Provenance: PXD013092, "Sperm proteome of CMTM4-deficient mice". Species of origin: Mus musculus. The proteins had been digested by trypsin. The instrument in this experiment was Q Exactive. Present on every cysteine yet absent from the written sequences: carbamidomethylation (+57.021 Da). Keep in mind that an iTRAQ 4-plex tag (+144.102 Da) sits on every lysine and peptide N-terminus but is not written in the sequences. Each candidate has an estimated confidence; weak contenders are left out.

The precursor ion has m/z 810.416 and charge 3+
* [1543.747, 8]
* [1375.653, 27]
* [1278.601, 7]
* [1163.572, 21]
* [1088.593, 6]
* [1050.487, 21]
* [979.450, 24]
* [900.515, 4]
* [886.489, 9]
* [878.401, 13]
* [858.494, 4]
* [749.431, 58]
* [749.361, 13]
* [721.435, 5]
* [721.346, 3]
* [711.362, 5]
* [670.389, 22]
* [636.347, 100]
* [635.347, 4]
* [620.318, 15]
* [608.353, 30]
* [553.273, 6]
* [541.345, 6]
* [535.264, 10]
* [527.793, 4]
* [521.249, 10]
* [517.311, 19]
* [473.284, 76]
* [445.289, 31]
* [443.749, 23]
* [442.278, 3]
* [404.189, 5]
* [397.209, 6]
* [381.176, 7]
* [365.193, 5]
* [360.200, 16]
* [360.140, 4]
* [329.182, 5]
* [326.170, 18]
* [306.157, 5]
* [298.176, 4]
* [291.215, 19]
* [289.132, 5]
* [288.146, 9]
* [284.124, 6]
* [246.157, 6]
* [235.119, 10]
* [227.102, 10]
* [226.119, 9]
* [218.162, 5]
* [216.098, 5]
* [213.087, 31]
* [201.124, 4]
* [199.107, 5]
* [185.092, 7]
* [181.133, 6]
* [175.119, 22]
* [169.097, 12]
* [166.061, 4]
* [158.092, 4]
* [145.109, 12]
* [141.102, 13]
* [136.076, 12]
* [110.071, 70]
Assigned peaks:
175.12	y1
306.16	y2
521.25	y4
620.32	y5
749.36	y6
878.40	y7
979.45	y8
1050.49	y9
1163.57	y10
1278.60	y11
1375.65	y12
1543.75	y14
246.16	b1
360.20	b2
473.28	b3
636.35	b4
749.43	b5
886.49	b6
443.75	b6(2+)
527.79	b8(2+)
158.09	y1-NH3
289.13	y2-NH3
218.16	a1
445.29	a3
608.35	a4
721.44	a5
858.49	a6
141.10	internal PA-CO
169.10	internal PA
185.09	internal PD-CO
213.09	internal PD
216.10	internal SQ
235.12	internal HP
284.12	internal APD
326.17	internal PDL
360.14	internal TEE
381.18	internal PAPD
397.21	internal APDL
110.07	immonium H
136.08	immonium Y
145.11	intact tag
First choice: TNLYIHPAPDLATEEVSQMR 99%
Modifications: only the fixed ones
Chemical formula: C103[13C]3H169N28[15N]O34S
Monoisotopic mass: 2428.2178 Da
Explained intensity: 82%
Bonds covered: 17 of 19
Source protein: Diacylglycerol kinase eta (Dgkh, D3YXJ0)
Precursor neutral mass: 2428.226 Da